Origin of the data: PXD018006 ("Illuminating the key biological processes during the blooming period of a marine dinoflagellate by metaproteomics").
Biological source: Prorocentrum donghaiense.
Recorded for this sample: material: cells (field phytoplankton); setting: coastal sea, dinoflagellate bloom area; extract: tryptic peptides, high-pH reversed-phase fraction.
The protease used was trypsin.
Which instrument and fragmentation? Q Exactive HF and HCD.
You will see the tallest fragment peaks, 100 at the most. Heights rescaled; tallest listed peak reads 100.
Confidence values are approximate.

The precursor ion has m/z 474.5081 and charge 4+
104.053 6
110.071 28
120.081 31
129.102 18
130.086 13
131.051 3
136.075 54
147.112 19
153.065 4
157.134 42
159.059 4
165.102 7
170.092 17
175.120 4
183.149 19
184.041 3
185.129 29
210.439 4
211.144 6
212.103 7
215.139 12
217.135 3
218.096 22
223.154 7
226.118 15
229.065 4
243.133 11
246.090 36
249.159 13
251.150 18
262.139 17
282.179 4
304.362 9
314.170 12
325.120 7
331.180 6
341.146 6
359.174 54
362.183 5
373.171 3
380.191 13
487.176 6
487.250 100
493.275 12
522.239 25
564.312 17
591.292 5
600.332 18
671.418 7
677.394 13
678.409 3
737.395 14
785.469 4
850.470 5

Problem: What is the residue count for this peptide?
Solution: The peptide is 16 residues long.

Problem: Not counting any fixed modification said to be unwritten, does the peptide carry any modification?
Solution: No reportable modification.

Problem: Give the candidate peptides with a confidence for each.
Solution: NMLYPLALELHIPQDK (confidence 0.99)

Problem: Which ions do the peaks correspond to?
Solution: y1 147.11; y2 262.14; y4 487.25; y5 600.33; y6 737.40; y7 850.47; b2 246.09; b3 359.17; b4 522.24; y1-H2O 129.10; y1-NH3 130.09; y3-NH3 373.17; b2-NH3 229.07; a2 218.10; a3 331.18; internal-LA-CO 157.13; internal-PL-CO 183.15; internal-LA 185.13; internal-PL 211.14; internal-LE-CO 215.14; internal-LH-CO 223.15; internal-PQ 226.12; internal-LE 243.13; internal-LH 251.15; internal-PLA 282.18; internal-ALE 314.17; internal-PQD 341.15; internal-ELH-H2O 362.18; internal-ELH 380.19; internal-LELH 493.28; immonium M 104.05; immonium H 110.07; immonium Y 136.08

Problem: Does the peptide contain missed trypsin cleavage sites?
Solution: No site was missed.

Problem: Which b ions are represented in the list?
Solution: b2, b3 and b4.

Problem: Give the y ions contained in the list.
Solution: y1, y2, y4, y5, y6 and y7.

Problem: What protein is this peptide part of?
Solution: phosphoserine phosphatase (PCOR1329_LOCUS36583, A0ABN9T8E8, Prorocentrum cordatum), residues 183 to 198; it is shared, with other genes numbering 1.